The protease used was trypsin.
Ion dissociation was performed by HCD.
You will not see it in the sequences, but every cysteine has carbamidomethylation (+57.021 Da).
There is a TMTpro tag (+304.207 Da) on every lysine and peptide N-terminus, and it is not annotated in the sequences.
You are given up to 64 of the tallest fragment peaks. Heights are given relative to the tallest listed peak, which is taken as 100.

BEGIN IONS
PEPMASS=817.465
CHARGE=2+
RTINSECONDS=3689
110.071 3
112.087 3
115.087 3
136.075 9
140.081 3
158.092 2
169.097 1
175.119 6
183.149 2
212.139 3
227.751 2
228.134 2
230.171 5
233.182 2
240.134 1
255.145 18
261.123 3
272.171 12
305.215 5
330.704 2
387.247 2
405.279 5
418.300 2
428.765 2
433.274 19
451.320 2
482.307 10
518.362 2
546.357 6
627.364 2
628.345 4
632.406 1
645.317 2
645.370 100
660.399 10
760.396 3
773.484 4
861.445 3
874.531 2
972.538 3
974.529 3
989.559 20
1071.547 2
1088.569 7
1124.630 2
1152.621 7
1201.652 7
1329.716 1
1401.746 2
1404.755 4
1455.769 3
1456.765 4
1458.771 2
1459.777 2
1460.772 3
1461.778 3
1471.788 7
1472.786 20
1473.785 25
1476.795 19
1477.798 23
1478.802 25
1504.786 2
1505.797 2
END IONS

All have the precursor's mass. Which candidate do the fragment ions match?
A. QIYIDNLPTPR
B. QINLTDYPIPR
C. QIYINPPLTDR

Option B.

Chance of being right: 0.99
Explained peaks: 112.087 is Imm-R-NH3; 136.075 is Imm-Y; 158.092 is y1-NH3+; 175.119 is y1+; 228.134 is int. IN; 255.145 is y2-NH3+; 261.123 is int. YP; 272.171 is y2+; 305.215 is tag ion; 405.279 is a1+; 433.274 is b1+; 482.307 is y4+; 518.362 is a2+; 546.357 is b2+; 628.345 is y5-NH3+; 632.406 is a3+; 645.370 is y5+; 660.399 is b3+; 760.396 is y6+; 773.484 is b4+; 861.445 is y7+; 874.531 is b5+; 972.538 is b6-NH3+; 974.529 is y8+; 989.559 is b6+; 1071.547 is y9-NH3+; 1088.569 is y9+; 1124.630 is a7+; 1152.621 is b7+; 1201.652 is y10+